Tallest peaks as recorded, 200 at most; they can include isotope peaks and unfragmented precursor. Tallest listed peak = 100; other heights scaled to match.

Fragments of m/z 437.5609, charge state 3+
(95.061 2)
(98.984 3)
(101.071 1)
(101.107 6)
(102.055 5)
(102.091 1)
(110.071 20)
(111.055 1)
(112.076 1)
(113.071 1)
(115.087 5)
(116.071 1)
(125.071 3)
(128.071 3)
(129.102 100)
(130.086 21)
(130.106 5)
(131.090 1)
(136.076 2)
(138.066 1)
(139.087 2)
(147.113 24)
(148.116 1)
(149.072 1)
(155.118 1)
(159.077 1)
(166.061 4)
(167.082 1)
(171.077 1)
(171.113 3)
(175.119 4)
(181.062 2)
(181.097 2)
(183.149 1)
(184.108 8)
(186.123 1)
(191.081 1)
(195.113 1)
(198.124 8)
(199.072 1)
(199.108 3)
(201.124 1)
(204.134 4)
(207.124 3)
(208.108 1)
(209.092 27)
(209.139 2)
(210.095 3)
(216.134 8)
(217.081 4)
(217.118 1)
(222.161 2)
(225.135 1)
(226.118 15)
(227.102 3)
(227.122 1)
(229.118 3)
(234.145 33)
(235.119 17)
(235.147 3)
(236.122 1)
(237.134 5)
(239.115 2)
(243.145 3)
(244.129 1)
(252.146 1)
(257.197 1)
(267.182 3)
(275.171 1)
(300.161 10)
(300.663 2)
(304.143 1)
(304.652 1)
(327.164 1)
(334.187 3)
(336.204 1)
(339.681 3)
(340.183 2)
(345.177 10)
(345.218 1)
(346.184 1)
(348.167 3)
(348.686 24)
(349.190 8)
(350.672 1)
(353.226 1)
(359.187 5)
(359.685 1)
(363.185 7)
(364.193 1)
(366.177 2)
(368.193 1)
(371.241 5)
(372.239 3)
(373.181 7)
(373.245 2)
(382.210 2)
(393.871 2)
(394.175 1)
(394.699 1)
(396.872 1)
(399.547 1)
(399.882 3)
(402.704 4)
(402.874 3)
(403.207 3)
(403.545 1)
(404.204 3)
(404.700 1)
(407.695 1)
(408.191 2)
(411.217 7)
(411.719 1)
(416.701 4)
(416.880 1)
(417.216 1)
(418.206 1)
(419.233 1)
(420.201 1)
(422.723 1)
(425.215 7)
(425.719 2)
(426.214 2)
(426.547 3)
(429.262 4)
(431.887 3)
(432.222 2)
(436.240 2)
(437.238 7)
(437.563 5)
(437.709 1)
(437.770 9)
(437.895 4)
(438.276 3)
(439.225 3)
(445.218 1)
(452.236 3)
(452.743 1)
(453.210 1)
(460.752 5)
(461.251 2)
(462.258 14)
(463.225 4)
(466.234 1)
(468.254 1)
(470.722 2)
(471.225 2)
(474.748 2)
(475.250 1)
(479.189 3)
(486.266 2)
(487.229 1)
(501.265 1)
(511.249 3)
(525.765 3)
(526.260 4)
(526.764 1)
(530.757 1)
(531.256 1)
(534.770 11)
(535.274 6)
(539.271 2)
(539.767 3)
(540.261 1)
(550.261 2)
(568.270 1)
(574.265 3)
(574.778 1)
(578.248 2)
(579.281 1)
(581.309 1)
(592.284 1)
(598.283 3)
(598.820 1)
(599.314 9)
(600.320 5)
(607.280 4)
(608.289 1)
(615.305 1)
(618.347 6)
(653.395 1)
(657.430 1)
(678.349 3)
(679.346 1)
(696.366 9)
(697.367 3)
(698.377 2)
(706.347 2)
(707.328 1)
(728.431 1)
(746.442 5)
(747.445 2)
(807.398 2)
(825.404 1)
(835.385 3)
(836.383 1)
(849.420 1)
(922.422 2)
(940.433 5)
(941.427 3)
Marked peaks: 147.11 = y1 +K, 234.15 = y2 +S, 363.19 = y3 +E, 462.26 = y4 +V, 599.31 = y5 +H, 300.16 = y5(2+), 696.37 = y6 +P, 348.69 = y6(2+), 825.40 = y7 +E, 940.43 = y8 +D, 470.72 = y8(2+), 534.77 = y9(2+) +K, 598.82 = y10(2+) +K, 399.55 = y10(3+), 243.15 = b2 +NK, 371.24 = b3 +K, 186.12 = b3(2+), 486.27 = b4 +D, 615.31 = b5 +E, 849.42 = b7 +PH, 425.22 = b7(2+), 474.75 = b8(2+) +V, 539.27 = b9(2+) +E, 129.10 = y1-H2O, 130.09 = y1-NH3, 216.13 = y2-H2O, 217.12 = y2-NH3, 345.18 = y3-H2O, 581.31 = y5-H2O, 678.35 = y6-H2O, 339.68 = y6-H2O(2+), 807.40 = y7-H2O, 404.20 = y7-H2O(2+), 404.70 = y7-NH3(2+), 922.42 = y8-H2O, 525.77 = y9-H2O(2+), 526.26 = y9-NH3(2+), 225.14 = b2-H2O, 226.12 = b2-NH3, 113.07 = b2-H2O(2+), 353.23 = b3-H2O, 468.25 = b4-H2O, 598.28 = b5-NH3, 348.17 = b6-NH3(2+), 416.70 = b7-NH3(2+), 466.23 = b8-NH3(2+), 530.76 = b9-NH3(2+), 431.89 = p-NH3(3+), 437.56 = p(3+), 199.07 = int. ES-H2O, 199.11 = int. EP-CO, 201.12 = int. VE-CO, 207.12 = int. PH-CO, 209.09 = int. EP-H2O, 209.14 = int. HV-CO, 217.08 = int. ES, 227.10 = int. EP, 229.12 = int. VE, 235.12 = int. PH, 237.13 = int. HV, 244.13 = int. KD, 334.19 = int. PHV, 366.18 = int. HVE, 453.21 = int. HVES, 479.19 = int. DEPH, 501.27 = int. KKDE, 550.26 = int. PHVES, 101.11 = immonium K, 102.06 = immonium E, 110.07 = immonium H, 130.11 = y1-H2O 13C, 131.09 = y1-NH3 13C, 148.12 = y1 13C, 210.10 = int. EP-H2O 13C, 227.12 = b2-NH3 13C, 235.15 = y2 13C, 236.12 = int. PH 13C, 300.66 = y5(2+) 13C, 340.18 = y6-H2O(2+) 13C, 349.19 = y6(2+) 13C, 425.72 = b7(2+) 13C, 432.22 = p-NH3(3+) 13C, 437.90 = p(3+) 13C, 471.23 = y8(2+) 13C, 475.25 = b8(2+) 13C, 526.76 = y9-NH3(2+) 13C, 531.26 = b9-NH3(2+) 13C, 535.27 = y9(2+) 13C, 600.32 = y5 13C, 679.35 = y6-H2O 13C, 697.37 = y6 13C
Best hit: NKKDEPHVESK
Estimated probability: 99%
Competing matches: -
Modified residues: none | Precursor error: -1.3 ppm | Explained intensity: 69% | Bonds covered: 10 of 10 | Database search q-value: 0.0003 | From protein: Putative transcription factor SEF1 (SEF1, P34228) | Residues the ladder does not order: none
Apparently also in the isolation window: KKETLAGK, charge 2, m/z 437.77; its peaks: 204.13 = y2, 257.20 = b2, 275.17 = y3, 618.35 = y6, 728.43 = b7, 746.44 = y7

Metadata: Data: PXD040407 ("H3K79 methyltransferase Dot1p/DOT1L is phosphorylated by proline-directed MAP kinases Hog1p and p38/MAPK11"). Sample from Saccharomyces cerevisiae. Experimental condition: material: purified Dot1p protein (gel band). Cleaved with trypsin. Acquired on Q Exactive HF.